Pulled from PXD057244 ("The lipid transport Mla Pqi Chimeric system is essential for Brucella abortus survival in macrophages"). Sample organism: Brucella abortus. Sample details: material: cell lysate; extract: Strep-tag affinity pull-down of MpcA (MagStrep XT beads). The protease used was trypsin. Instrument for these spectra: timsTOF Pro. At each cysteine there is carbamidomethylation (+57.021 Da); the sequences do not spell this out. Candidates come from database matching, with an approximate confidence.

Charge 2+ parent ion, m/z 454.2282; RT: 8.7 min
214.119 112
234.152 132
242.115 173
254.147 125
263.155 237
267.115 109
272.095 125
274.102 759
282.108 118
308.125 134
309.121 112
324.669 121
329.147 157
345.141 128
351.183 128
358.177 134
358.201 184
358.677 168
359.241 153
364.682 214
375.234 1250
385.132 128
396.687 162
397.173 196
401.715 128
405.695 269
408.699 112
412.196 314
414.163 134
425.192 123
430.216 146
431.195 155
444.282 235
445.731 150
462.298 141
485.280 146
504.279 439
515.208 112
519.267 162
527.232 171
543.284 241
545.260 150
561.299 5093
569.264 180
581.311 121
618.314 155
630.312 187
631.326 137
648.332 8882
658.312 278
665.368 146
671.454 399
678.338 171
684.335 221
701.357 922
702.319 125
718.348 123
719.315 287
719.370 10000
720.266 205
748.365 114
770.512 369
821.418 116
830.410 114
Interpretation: STWLSGEK
Confidence in the match: weak, 45%
Other candidates: something unlisted [weak, 55%]
Neutral mass: 906.442 Da
Labelled peaks: y6 at 719.370 | y6-18 at 701.357 | y6-18^2 at 351.183 | y7-18^2 at 401.715 | SGE internal at 274.102